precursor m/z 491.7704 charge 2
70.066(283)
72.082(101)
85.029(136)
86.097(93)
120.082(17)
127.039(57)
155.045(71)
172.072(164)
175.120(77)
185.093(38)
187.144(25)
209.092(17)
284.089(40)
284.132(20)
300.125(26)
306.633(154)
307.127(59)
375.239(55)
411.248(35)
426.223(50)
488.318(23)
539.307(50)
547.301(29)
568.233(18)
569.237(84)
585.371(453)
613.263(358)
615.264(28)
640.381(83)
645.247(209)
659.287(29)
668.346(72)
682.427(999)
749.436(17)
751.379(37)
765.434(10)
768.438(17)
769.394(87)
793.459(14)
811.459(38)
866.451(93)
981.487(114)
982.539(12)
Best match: GNEPPISLR
Confidence in the match: very high
Mass error: +1.9 ppm
Share of listed intensity explained: 53%
Bonds covered: 6 of 8
Taxon: Homo sapiens
Labelled peaks: 70.066 -> imm P | 86.097 -> imm L/I | 155.045 -> b2-NH3 | 172.072 -> b2 | 175.120 -> y1 | 284.089 -> b3-NH3 | 375.239 -> y3 | 488.318 -> y4 | 585.371 -> y5 | 682.427 -> y6 | 793.459 -> y7-H2O | 811.459 -> y7 | 982.539 -> p

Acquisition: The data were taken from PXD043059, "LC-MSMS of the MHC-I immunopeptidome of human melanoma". The origin of the sample is Homo sapiens. Recorded for this sample: extract: MHC class I immunoprecipitated peptides. No protease was added before measurement. Measured on orbitrap.